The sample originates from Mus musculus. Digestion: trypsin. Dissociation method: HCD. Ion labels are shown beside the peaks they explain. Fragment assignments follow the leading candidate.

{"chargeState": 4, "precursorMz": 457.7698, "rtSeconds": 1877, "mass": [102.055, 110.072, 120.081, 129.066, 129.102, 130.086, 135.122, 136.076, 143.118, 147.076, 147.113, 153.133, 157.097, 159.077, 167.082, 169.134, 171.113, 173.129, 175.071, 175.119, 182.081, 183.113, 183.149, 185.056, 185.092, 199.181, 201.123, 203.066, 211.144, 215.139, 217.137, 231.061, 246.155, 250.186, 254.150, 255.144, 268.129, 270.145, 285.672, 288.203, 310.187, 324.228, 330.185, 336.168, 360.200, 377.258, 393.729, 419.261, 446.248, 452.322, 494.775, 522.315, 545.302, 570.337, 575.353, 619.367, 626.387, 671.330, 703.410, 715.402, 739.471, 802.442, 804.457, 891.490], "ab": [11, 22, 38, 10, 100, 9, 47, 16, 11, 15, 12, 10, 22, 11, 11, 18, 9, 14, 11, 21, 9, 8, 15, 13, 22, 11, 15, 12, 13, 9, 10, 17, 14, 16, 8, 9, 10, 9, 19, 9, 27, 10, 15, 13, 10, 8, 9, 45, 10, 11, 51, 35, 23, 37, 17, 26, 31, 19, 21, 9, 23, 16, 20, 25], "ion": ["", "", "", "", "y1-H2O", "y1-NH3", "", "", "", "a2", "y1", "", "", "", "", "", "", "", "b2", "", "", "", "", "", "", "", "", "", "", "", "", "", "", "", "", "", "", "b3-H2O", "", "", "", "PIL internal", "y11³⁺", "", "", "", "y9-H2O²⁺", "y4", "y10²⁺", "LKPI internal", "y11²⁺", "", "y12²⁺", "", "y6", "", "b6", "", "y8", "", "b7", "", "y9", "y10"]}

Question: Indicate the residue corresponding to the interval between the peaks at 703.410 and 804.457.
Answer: They sit 101.047 apart, and that matches threonine (T) (residue mass 101.048).

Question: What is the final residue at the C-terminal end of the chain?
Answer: Lysine [K].

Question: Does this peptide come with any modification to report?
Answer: None.

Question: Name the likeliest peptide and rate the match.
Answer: SSLKPILTPSTGAGVGSKK (prob. 0.99)